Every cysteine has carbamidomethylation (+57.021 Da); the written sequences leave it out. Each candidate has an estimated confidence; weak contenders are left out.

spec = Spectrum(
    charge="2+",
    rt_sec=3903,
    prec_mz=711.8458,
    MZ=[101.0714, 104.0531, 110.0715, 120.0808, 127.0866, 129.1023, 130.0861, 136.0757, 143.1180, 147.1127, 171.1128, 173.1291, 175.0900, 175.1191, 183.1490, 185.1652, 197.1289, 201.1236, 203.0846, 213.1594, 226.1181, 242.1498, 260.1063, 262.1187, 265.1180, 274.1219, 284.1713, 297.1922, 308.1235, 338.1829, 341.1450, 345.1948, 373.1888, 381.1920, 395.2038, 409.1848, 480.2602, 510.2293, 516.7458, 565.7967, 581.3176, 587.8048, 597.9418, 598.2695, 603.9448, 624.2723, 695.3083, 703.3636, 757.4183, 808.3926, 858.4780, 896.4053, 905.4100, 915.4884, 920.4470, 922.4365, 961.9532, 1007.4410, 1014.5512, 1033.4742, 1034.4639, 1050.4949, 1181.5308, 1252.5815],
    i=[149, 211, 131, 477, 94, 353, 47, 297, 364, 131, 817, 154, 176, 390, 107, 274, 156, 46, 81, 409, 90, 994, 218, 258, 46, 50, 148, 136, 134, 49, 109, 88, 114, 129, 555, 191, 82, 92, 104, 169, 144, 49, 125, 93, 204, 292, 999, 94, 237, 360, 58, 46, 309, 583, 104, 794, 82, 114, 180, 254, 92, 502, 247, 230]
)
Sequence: VAAMQNLANDGYR (99%)
Modifications: none
Theoretical neutral mass: 1421.6721 Da
Backbone bonds with an ion: 11 of 12
From protein: HIT domain-containing protein (NEMVEDRAFT_v1g231092, A7SX81)
Protein positions: 73-85
Neutral mass: 1421.677 Da
Stretches of unproven order: V1-A2
What each peak is: 175.1191 (y1+) | 338.1829 (y2+) | 395.2038 (y3+) | 510.2293 (y4+) | 624.2723 (y5+) | 695.3083 (y6+) | 808.3926 (y7+) | 922.4365 (y8+) | 1050.4949 (y9+) | 1181.5308 (y10+) | 1252.5815 (y11+) | 171.1128 (b2+) | 242.1498 (b3+) | 373.1888 (b4+) | 905.4100 (y8-NH3+) | 1033.4742 (y9-NH3+) | 516.7458 (y9-H2O++) | 598.2695 (b6-NH3+) | 143.1180 (a2+) | 345.1948 (a4+) | 175.0900 (int AM-CO) | 203.0846 (int AM) | 260.1063 (int MQ) | 274.1219 (int AAM) | 101.0714 (imm(Q)) | 104.0531 (imm(M)) | 136.0757 (imm(Y))

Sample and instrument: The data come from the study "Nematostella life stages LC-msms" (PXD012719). The sample was obtained from Nematostella vectensis. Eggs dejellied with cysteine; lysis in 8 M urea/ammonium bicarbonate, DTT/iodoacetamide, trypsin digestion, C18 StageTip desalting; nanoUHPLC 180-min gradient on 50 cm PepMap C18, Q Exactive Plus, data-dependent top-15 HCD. Proteins were cut into peptides with trypsin. Dissociation method: HCD.